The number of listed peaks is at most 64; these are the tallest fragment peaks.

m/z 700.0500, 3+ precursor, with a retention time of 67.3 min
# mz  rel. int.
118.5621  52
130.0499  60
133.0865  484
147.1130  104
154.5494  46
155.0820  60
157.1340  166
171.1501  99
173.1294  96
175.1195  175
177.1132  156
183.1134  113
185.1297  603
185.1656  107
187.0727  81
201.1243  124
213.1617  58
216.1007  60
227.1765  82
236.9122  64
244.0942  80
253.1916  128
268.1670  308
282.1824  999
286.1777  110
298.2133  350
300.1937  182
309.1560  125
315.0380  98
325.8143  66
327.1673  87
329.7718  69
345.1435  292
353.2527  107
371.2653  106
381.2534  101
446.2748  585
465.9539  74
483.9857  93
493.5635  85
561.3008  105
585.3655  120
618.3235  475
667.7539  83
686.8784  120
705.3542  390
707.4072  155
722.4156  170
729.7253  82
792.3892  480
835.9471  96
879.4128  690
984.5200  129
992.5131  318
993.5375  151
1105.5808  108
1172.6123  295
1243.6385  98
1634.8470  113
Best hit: ISVVPTQPGLLLSSSGDGTLR as its M+1 isotope
Conf.: 0.55
Alternative assignments: ISVVPTQ[Deamidated]PGLLLSSSGDGTLR, probability 0.35
From protein: tRNA (guanine-N(7)-)-methyltransferase non-catalytic subunit WDR4 (WDR4, P57081) | Protein positions: 194-214 | Neutral mass: 2097.128 Da (M+1 peak)
Peaks accounted for, assuming the first:
155.0820	int PG
173.1294	a2
175.1195	y1
183.1134	b2-18
201.1243	b2
227.1765	int LL
268.1670	int PGL
282.1824	b3-18
286.1777	int SVV
300.1937	b3
309.1560	int PTQ-18
327.1673	int PTQ
381.2534	b4-18
446.2748	y4
561.3008	y5
618.3235	y6
686.8784	y14^2
705.3542	y7
707.4072	b7-18
792.3892	y8
879.4128	y9
992.5131	y10
1105.5808	y11

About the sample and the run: Source species: Homo sapiens. Cleaved with trypsin. Fragmentation was done with HCD.